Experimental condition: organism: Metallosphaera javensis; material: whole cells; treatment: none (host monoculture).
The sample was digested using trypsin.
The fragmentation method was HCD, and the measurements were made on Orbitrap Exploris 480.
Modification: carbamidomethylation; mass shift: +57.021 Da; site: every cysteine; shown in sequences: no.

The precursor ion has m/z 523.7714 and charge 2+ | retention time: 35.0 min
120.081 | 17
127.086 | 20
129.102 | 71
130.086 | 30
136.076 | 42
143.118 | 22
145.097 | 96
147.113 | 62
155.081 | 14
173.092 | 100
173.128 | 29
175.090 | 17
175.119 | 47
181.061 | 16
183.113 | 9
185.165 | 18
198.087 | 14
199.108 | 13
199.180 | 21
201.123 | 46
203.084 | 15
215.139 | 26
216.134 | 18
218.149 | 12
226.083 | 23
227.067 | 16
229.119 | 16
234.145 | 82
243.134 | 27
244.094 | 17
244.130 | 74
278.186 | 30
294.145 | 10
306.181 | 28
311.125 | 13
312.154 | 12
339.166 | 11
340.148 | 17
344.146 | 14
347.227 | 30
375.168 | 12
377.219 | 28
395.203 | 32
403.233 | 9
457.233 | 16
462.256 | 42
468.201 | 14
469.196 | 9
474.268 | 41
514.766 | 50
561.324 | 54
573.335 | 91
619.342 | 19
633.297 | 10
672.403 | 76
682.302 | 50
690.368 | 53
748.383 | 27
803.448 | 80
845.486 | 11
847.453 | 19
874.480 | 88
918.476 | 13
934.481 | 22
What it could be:
1. QDLEVDISK 99%
Modifications: none; Molecular formula: C44H75N11O18; Mass error: -0.9 ppm; Intensity explained: 36%; Bonds covered: 8 of 8; Specificity: one end was not made by the enzyme; Residues whose order the peaks leave open: none
Ion assignments: {"147.11": "y1", "234.15": "y2", "347.23": "y3", "462.26": "y4", "561.32": "y5", "690.37": "y6", "803.45": "y7", "918.48": "y8", "244.09": "b2", "129.10": "y1-18", "130.09": "y1-17", "216.13": "y2-18", "226.08": "b2-18", "227.07": "b2-17", "339.17": "b3-18", "340.15": "b3-17", "469.20": "b4-17", "682.30": "b6-18", "514.77": "p-18^2+", "344.15": "int EVD"}